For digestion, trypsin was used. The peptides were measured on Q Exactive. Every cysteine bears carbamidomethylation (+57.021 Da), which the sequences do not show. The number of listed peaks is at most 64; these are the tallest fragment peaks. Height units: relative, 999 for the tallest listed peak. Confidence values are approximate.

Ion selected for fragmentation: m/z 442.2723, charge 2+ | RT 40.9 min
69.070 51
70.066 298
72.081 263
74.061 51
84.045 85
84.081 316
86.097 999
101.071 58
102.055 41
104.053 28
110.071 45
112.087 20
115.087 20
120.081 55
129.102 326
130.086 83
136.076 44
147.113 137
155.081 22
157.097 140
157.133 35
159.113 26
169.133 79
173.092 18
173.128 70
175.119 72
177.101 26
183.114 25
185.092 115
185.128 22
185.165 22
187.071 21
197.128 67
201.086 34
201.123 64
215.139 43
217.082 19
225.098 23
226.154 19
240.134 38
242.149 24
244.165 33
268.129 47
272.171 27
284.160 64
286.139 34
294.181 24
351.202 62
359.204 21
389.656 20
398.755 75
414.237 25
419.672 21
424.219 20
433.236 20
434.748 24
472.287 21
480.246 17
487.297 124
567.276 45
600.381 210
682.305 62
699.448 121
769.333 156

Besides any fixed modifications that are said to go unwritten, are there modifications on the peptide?
Negative.

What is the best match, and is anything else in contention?
1) SPVISRPK, probability 99%

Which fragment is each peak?
70.066 is immonium P | 72.081 is immonium V | 84.081 is immonium K-NH3 | 86.097 is immonium L/I | 112.087 is immonium R-NH3 | 129.102 is y1-H2O | 130.086 is y1-NH3 | 147.113 is y1 | 157.097 is a2 | 169.133 is int. PV-CO | 185.092 is b2 | 197.128 is int. PV | 226.154 is y2-H2O | 244.165 is y2 | 284.160 is b3 | 398.755 is y7^2 | 487.297 is y4 | 600.381 is y5 | 699.448 is y6
Further peaks fit a co-eluting peptide: ISDSEGFK (2+, m/z 441.71): 201.123 is b2 | 294.181 is y2 | 351.202 is y3 | 480.246 is y4 | 567.276 is y5 | 682.305 is y6 | 769.333 is y7